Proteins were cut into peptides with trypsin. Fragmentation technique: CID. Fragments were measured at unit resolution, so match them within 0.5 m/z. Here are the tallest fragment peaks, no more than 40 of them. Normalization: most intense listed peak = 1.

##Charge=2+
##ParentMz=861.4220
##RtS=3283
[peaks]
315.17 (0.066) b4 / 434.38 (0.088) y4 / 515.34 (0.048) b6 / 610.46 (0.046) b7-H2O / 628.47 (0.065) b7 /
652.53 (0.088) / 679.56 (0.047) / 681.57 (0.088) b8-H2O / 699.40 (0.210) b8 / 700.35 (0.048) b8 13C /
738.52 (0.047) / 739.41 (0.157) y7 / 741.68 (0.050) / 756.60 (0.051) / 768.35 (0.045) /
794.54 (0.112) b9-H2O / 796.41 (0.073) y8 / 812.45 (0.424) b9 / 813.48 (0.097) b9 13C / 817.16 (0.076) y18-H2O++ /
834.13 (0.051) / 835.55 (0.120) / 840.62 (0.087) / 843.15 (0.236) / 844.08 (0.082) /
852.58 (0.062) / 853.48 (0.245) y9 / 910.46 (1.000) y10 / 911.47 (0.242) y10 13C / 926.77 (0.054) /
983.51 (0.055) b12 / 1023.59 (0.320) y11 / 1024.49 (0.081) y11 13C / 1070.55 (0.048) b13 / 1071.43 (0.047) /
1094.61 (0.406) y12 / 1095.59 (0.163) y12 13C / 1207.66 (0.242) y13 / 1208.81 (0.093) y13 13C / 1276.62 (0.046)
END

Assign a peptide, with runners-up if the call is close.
{"AGADSIIAIGGGSSMDTAK": 0.99}